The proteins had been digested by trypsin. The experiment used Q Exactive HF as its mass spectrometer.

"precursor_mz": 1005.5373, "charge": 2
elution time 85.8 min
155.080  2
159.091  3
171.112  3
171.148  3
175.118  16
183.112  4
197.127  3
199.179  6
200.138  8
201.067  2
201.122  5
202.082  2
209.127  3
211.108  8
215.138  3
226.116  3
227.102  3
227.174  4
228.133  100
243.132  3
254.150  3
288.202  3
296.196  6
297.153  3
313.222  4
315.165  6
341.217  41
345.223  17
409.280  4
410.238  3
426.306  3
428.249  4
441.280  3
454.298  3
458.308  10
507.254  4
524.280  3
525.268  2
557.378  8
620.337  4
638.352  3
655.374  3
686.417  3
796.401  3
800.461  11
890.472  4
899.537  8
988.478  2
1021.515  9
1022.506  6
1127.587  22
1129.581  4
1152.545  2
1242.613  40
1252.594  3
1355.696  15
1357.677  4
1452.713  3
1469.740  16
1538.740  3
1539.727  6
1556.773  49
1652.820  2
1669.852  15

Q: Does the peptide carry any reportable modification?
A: Yes. On the peptide: N-ethylmaleimide on C9.

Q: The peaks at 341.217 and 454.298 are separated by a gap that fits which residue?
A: Peak-to-peak difference 113.081; matches leucine or isoleucine (L/I), residue mass 113.084.

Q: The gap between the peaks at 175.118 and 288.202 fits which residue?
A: gap=113.084; residue=leucine or isoleucine (L/I); residue mass=113.084

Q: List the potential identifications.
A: LNIISNLDC(nem)VNEVIGIR
Confidence in the match: 0.99
Competing matches: none close

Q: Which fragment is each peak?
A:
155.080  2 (?)
159.091  3 (?)
171.112  3 (internal-IG)
171.148  3 (?)
175.118  16 (y1)
183.112  4 (internal-IS-H2O)
197.127  3 (?)
199.179  6 (internal-II-CO)
200.138  8 (a2)
201.067  2 (?)
201.122  5 (internal-IS)
202.082  2 (internal-SN)
209.127  3 (?)
211.108  8 (b2-NH3)
215.138  3 (?)
226.116  3 (?)
227.102  3 (?)
227.174  4 (internal-II)
228.133  100 (b2)
243.132  3 (?)
254.150  3 (?)
288.202  3 (y2)
296.196  6 (?)
297.153  3 (internal-ISN-H2O)
313.222  4 (a3)
315.165  6 (internal-ISN)
341.217  41 (b3)
345.223  17 (y3)
409.280  4 (?)
410.238  3 (?)
426.306  3 (a4)
428.249  4 (internal-NIIS)
441.280  3 (y4-NH3)
454.298  3 (b4)
458.308  10 (y4)
507.254  4 (?)
524.280  3 (?)
525.268  2 (?)
557.378  8 (y5)
620.337  4 (?)
638.352  3 (b6-NH3)
655.374  3 (b6)
686.417  3 (y6)
796.401  3 (?)
800.461  11 (y7)
890.472  4 (?)
899.537  8 (y8)
988.478  2 (?)
1021.515  9 (?)
1022.506  6 (?)
1127.587  22 (y9)
1129.581  4 (?)
1152.545  2 (?)
1242.613  40 (y10)
1252.594  3 (?)
1355.696  15 (y11)
1357.677  4 (?)
1452.713  3 (y12-NH3)
1469.740  16 (y12)
1538.740  3 (?)
1539.727  6 (?)
1556.773  49 (y13)
1652.820  2 (y14-NH3)
1669.852  15 (y14)

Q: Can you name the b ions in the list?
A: b2, b3, b4 and b6.

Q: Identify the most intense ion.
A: Ion: b2. m/z: 228.133. Corresponds to the first 2 residues (LN), charge 1+.

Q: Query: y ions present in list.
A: y1, y2, y3, y4, y5, y6, y7, y8, y9, y10, y11, y12, y13 and y14.

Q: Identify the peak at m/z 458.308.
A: m/z 458.308: y4, the last 4 residues (IGIR), charge 1+.